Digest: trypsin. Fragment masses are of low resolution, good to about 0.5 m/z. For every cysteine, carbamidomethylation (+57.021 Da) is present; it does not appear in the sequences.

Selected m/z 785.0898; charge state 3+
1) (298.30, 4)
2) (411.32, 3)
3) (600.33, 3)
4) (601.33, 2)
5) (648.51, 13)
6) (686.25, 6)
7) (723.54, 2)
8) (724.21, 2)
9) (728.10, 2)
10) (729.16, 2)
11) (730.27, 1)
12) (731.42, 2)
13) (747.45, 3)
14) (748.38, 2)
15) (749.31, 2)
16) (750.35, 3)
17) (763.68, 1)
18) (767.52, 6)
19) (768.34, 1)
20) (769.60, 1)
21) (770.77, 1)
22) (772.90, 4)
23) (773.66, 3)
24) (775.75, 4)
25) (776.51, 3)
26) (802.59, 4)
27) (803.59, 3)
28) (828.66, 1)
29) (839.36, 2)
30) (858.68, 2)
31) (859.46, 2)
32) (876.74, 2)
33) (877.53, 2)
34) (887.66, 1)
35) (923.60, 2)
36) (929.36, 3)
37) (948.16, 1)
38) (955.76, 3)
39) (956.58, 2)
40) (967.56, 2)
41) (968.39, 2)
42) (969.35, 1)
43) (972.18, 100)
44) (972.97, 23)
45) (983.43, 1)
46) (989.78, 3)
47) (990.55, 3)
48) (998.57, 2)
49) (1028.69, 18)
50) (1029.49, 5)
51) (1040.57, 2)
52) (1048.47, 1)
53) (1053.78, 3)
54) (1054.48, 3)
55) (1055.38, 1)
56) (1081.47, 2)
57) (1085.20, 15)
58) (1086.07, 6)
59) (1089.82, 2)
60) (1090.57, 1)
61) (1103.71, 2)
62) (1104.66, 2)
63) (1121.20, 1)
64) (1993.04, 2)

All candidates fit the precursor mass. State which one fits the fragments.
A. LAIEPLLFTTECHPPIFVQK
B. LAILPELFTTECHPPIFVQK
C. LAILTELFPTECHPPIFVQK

Answer B: LAILPELFTTECHPPIFVQK.

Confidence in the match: almost certain
Annotation:
- 298.30: b3
- 411.32: b4
- 648.51: y16³⁺
- 747.45: y19³⁺
- 750.35: b7
- 802.59: y13²⁺
- 923.60: y15²⁺
- 972.18: y16²⁺
- 1028.69: y17²⁺
- 1085.20: y18²⁺